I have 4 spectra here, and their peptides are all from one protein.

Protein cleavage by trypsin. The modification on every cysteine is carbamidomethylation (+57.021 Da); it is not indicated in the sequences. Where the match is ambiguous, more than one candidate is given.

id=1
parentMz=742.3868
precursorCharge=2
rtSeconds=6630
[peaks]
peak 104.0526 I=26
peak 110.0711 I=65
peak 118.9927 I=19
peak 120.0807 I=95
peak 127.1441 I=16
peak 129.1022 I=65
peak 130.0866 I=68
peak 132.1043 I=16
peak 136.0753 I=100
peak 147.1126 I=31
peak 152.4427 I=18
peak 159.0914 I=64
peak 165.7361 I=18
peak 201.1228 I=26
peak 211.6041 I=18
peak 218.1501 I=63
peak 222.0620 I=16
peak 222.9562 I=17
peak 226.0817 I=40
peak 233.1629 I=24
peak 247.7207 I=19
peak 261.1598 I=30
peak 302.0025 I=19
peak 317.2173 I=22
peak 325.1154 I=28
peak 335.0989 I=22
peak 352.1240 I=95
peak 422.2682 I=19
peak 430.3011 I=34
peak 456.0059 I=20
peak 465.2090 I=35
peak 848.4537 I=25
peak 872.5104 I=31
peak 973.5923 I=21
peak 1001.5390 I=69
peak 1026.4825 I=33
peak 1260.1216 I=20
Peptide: (-17.03)-QNGSIEEAEIIVAK (prob. 99%)
Annotated peaks:
- 352.1240: b4-H2O
- 130.0866: y1-NH3
- 129.1022: y1-H2O
- 218.1501: y2
- 226.0817: b2
- 465.2090: b5-H2O
- 430.3011: y4
- 872.5104: y8
- 147.1126: y1
- 201.1228: y2-NH3
- 317.2173: y3

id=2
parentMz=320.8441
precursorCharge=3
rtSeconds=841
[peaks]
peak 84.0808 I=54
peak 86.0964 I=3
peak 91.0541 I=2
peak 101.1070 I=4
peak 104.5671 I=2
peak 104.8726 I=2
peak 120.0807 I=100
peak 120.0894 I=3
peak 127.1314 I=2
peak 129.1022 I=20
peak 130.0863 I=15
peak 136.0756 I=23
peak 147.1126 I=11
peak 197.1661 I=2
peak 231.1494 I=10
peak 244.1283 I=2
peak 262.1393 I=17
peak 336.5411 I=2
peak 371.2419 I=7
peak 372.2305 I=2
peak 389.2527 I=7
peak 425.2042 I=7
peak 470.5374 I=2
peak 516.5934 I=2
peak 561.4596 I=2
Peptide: KLFFYDK (prob. 98%)
Annotated peaks:
- 120.0807: imm. F
- 84.0808: imm. K-NH3
- 136.0756: imm. Y
- 129.1022: y1-H2O
- 262.1393: y2
- 130.0863: y1-NH3
- 147.1126: y1
- 425.2042: y3
- 389.2527: b3
- 371.2419: b3-H2O
- 101.1070: a1
- 86.0964: imm. L/I
- 244.1283: y2-H2O
- 372.2305: b3-NH3

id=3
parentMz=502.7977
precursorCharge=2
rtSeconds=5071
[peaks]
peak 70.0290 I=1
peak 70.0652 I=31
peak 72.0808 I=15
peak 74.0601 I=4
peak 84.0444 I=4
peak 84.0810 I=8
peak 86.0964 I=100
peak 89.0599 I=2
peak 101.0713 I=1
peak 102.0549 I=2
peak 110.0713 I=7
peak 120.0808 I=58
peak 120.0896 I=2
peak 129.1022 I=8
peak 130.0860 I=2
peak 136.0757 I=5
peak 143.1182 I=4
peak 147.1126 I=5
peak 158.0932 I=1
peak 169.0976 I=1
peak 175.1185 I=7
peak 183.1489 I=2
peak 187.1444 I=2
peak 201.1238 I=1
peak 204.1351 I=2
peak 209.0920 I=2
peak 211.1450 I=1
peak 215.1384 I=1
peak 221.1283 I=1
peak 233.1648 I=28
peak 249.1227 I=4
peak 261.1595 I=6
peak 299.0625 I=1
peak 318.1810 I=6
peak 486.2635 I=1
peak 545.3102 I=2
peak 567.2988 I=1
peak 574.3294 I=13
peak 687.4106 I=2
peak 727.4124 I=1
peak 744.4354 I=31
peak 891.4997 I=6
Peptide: LFGLANTIR (prob. 99%)
Annotated peaks:
- 86.0964: imm. L/I
- 120.0808: imm. F
- 744.4354: y7
- 233.1648: a2
- 574.3294: y5
- 175.1185: y1
- 261.1595: b2
- 318.1810: b3
- 891.4997: y8
- 74.0601: imm. T
- 687.4106: y6
- 187.1444: internal TI-CO
- 727.4124: y7-NH3
- 486.2635: y4-NH3
- 158.0932: y1-NH3
- 215.1384: internal TI

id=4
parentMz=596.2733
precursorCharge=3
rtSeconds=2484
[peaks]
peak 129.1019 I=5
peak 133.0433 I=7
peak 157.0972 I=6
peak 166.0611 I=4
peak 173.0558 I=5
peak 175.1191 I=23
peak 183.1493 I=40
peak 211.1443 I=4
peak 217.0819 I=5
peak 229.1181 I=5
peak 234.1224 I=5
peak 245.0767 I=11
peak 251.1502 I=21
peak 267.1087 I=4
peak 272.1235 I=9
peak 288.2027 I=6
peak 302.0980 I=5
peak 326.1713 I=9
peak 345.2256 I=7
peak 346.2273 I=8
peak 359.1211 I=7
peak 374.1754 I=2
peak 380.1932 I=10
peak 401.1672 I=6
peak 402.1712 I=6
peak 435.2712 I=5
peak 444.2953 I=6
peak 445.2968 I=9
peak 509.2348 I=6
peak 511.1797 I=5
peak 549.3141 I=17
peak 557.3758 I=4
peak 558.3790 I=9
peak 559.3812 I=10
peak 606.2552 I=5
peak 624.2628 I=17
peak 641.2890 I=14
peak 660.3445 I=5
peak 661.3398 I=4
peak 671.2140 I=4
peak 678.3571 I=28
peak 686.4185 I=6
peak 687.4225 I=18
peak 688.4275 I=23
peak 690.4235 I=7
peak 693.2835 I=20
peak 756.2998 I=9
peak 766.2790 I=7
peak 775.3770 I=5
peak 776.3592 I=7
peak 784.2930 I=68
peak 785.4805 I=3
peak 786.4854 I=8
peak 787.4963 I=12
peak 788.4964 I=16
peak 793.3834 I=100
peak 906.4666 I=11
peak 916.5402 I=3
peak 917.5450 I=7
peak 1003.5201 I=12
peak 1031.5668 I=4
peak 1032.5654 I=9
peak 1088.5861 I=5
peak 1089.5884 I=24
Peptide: LHEEDCPIDENFIR (prob. 99%)
Annotated peaks:
- 793.3834: y6
- 784.2930: b6
- 183.1493: internal PI-CO
- 678.3571: y5
- 175.1191: y1
- 251.1502: b2
- 549.3141: y4
- 624.2628: b5
- 1003.5201: y8
- 906.4666: y7
- 245.0767: internal ED
- 380.1932: b3
- 756.2998: a6
- 326.1713: internal PID
- 133.0433: imm. C(cam)
- 776.3592: y6-NH3
- 766.2790: b6-H2O
- 359.1211: internal DEN
- 509.2348: b4
- 288.2027: y2
- 775.3770: y6-H2O
- 660.3445: y5-H2O
- 217.0819: internal ED-CO
- 229.1181: internal ID
- 606.2552: b5-H2O
- 511.1797: internal HEED
- 435.2712: y3
- 267.1087: internal HE
- 211.1443: internal PI

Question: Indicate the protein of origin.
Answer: Replicative DNA helicase DnaB (dnaB, O25916, Helicobacter pylori).

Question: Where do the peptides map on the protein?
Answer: LHEEDCPIDENFIR (55-68), LFGLANTIR (110-118), KLFFYDK (279-285), QNGSIEEAEIIVAK (431-444).

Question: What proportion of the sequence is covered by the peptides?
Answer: 9% coverage, from 44 of 488 residues.